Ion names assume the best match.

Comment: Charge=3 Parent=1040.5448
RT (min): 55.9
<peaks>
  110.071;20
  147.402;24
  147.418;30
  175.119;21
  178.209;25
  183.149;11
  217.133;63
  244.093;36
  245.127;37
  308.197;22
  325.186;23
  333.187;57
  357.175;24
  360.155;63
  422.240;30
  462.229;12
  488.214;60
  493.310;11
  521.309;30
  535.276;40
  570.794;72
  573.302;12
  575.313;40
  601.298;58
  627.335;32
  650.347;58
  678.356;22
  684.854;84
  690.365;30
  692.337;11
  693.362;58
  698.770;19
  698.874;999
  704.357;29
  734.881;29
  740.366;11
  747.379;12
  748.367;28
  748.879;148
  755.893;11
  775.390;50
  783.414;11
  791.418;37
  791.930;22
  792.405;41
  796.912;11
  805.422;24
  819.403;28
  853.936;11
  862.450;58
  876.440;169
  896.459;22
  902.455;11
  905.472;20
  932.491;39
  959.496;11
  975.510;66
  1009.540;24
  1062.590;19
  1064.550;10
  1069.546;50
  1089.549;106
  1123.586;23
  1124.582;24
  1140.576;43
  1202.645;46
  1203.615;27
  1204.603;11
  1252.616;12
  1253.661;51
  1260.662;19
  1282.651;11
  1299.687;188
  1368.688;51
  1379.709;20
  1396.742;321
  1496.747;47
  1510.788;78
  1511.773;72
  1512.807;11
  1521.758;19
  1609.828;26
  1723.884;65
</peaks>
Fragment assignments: 175.119 (y1 +R); 333.187 (y3 +GT); 462.229 (y4 +E); 575.313 (y5 +I); 704.357 (y6 +E); 775.390 (y7 +A); 876.440 (y8 +T); 975.510 (y9 +V); 1089.549 (y10 +N); 1202.645 (y11 +L); 1299.687 (y12 +P); 650.347 (y12²⁺); 1396.742 (y13 +P); 698.874 (y13²⁺); 1510.788 (y14 +N); 755.893 (y14²⁺); 1511.773 (y27²⁺); 245.127 (b2 +PF); 360.155 (b3 +D); 488.214 (b4 +Q); 601.298 (b5 +L); 748.367 (b6 +F); 819.403 (b7 +A); 932.491 (b8 +L); 1069.546 (b9 +H); 535.276 (b9²⁺); 1140.576 (b10 +A); 570.794 (b10²⁺); 1253.661 (b11 +I); 627.335 (b11²⁺); 1368.688 (b12 +D); 684.854 (b12²⁺); 1496.747 (b13 +Q); 748.879 (b13²⁺); 1609.828 (b14 +I); 805.422 (b14²⁺); 1723.884 (b15 +N); 862.450 (b15²⁺); 959.496 (b17²⁺ +PP); 1282.651 (y12-NH3); 1379.709 (y13-NH3); 690.365 (y13-NH3²⁺); 747.379 (y14-NH3²⁺); 740.366 (b13-NH3²⁺); 796.912 (b14-NH3²⁺); 853.936 (b15-NH3²⁺); 902.455 (b16-NH3²⁺); 1064.550 (b19-NH3²⁺); 217.133 (a2); 573.302 (a5); 791.418 (a7); 244.093 (DQ internal); 308.197 (PPL internal); 325.186 (INP internal); 357.175 (DQL internal); 422.240 (INPP internal); 521.309 (PPLNV internal); 110.071 (H immonium)
Call: PFDQLFALHAIDQINPPLNVTAEIEGTR - 99%
Elemental formula: C141H219N37O43
Intensity explained: 88%
Backbone bonds with an ion: 26 of 27
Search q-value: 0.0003
Observed mass: 3118.613 Da
Order not shown by the fragments: G26-T27

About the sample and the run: Sample details: run type: standard; material: synthetic tryptic peptide pool. Tandem mass spectra were obtained on Orbitrap Fusion ETD by means of HCD fragmentation. Origin: chemical peptide synthesis.